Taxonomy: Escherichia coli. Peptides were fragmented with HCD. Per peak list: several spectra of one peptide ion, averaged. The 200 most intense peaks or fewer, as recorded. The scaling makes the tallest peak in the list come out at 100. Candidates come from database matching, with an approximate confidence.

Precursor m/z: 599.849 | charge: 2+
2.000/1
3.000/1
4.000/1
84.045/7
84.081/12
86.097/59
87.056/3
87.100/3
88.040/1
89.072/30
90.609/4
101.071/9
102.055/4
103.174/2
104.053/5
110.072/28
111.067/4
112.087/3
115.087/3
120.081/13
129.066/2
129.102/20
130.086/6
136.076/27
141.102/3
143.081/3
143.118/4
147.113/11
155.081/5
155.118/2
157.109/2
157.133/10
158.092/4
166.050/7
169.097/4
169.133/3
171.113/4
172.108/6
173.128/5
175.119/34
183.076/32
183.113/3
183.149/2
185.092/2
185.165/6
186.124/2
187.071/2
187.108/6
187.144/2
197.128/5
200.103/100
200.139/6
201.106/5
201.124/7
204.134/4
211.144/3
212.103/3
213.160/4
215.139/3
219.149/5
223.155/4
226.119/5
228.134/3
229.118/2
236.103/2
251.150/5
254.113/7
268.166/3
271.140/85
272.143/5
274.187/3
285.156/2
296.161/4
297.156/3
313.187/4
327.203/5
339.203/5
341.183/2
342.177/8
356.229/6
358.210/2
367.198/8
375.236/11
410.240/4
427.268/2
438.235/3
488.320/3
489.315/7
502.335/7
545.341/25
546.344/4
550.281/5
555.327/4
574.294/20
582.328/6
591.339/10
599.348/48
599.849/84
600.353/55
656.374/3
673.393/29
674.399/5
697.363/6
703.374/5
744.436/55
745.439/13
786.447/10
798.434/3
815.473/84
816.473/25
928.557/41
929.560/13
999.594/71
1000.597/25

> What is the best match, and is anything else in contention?
AQALAAQGITVR (99%)

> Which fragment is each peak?
Q-NH3 immonium = 84.045, L/I immonium = 86.097, L/I immonium 13C = 87.100, Q immonium = 101.071, R-NH3 immonium = 112.087, AA-CO internal = 115.087, AA internal = 143.081, GI-CO internal = 143.118, y1-H2O = 157.109, y1-NH3 = 158.092, GI internal = 171.113, a2 = 172.108, TV-CO internal = 173.128, y1 = 175.119, b2-NH3 = 183.076, TV-H2O internal = 183.113, IT-CO internal = 187.144, IT-H2O internal = 197.128, b2 = 200.103, b2 13C = 201.106, TV internal = 201.124, IT internal = 215.139, b3-NH3 = 254.113, b3 = 271.140, b3 13C = 272.143, y2 = 274.187, QAL internal = 313.187, ALAA internal = 327.203, y3-NH3 = 358.210, b4-NH3 = 367.198, y3 = 375.236, b5-NH3 = 438.235, y4 = 488.320, y5 = 545.341, y5 13C = 546.344, y11-H2O++ = 555.327, prec-NH3++ = 591.339, prec++ = 599.849, prec++ 13C = 600.353, y6-NH3 = 656.374, y6 = 673.393, y6 13C = 674.399, y7 = 744.436, y7 13C = 745.439, y8 = 815.473, y8 13C = 816.473, y9 = 928.557, y9 13C = 929.560, y10 = 999.594, y10 13C = 1000.597

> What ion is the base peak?
Ion b2 is the peak at m/z 200.103: the first 2 residues (AQ), charge 1+.